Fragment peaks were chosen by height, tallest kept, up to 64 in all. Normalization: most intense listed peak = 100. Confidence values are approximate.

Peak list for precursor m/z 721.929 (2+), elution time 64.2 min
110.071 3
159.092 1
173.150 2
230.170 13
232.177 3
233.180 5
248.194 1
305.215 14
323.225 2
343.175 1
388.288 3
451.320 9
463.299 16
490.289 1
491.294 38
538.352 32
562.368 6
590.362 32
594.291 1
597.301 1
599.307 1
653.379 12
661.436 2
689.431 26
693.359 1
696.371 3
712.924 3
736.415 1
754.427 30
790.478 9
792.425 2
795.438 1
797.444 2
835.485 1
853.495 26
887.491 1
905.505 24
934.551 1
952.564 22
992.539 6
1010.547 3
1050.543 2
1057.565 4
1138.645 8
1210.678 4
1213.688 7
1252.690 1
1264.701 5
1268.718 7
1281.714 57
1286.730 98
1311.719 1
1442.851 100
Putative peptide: [TMTpro]-WVVTDSK[TMTpro] (confidence 99%)
PTMs: a TMTpro tag on the N-terminus and a TMTpro tag on K7
Formula: C54[13C]14H109N11[15N]4O18
Calculated monoisotopic mass: 1441.8426 Da
Share of listed intensity explained: 63%
Cleavages seen: 6 of 6
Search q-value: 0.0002
Organism: Rattus norvegicus
Observed mass: 1441.843 Da
Order taken from the database: none
Fragment annotation: imm(W) (159.092); intact tag (305.215); y1 (451.320); a1 (463.299); b1 (491.294); y2 (538.352); a2 (562.368); b2 (590.362); y3 (653.379); a3 (661.436); b3 (689.431); precursor-H2O++ (712.924); y4-H2O (736.415); y4 (754.427); b4 (790.478); y5-H2O (835.485); y5 (853.495); b5-H2O (887.491); b5 (905.505); y6-H2O (934.551); y6 (952.564); b6 (992.539); precursor (1442.851)

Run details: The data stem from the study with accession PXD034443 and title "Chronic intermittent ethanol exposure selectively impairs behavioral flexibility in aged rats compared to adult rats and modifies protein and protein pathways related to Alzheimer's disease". Species: Rattus norvegicus. Sample details: material: hippocampus; time: young adult (8 weeks old at start); tmt mix: ethanol gavage and water gavage rats; fraction: 12. Cleaved with trypsin. Instrument used: Q Exactive HF.